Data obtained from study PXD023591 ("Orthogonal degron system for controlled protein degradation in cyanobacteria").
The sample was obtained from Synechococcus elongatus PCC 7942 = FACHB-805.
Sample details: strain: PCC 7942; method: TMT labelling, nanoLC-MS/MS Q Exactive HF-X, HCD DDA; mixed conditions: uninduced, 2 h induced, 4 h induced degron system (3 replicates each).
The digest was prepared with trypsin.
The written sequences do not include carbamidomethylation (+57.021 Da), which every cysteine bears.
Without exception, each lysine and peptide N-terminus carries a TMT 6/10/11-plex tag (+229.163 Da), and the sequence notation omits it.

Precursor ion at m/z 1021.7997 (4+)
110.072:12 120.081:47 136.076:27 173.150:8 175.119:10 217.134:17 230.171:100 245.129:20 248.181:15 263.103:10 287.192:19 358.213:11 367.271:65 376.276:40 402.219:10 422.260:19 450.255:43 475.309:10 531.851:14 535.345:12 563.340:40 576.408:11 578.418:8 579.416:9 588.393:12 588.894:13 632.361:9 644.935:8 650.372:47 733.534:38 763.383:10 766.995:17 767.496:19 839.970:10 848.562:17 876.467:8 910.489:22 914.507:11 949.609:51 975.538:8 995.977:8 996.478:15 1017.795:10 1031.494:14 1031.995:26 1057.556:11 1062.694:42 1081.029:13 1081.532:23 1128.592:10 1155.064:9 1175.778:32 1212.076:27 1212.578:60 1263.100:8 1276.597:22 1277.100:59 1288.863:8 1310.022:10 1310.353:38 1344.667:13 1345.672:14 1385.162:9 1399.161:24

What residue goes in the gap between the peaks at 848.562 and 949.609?
Difference 101.047, in line with threonine (T) (residue mass 101.048).

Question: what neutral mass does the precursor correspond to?
The neutral mass is 4083.170 Da, from (m/z − 1.00728) × 4.

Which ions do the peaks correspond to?
376.276: y1; 733.534: y2; 367.271: y2++; 848.562: y3; 949.609: y4; 475.309: y4++; 1062.694: y5; 531.851: y5++; 1175.778: y6; 588.393: y6++; 1288.863: y7; 644.935: y7++; 766.995: y9++; 287.192: b1; 450.255: b2; 563.340: b3; 650.372: b4; 910.489: b6; 1057.556: b7; 1128.592: b8; 1344.667: b10; 995.977: b15++; 1031.494: b16++; 1081.029: b17++; 1212.076: b19++; 1276.597: b20++; 632.361: b4-H2O; 422.260: a2; 535.345: a3; 217.134: int. PF-CO; 245.129: int. PF; 263.103: int. FD; 358.213: int. PFI; 120.081: imm. F; 136.076: imm. Y; 230.171: intact tag; 588.894: y6++ iso1; 767.496: y9++ iso1; 996.478: b15++ iso1; 1031.995: b16++ iso1; 1081.532: b17++ iso1; 1212.578: b19++ iso1; 1277.100: b20++ iso1; 1345.672: b10 iso1

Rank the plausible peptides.
GYISPYFATDTERMEAVFDEPFILITDKK (high, 99%)

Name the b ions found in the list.
b1, b2, b3, b4, b6, b7, b8, b10, b15, b16, b17, b19 and b20.

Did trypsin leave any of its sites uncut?
The chain stayed uncut after R13 and K28, which makes 2.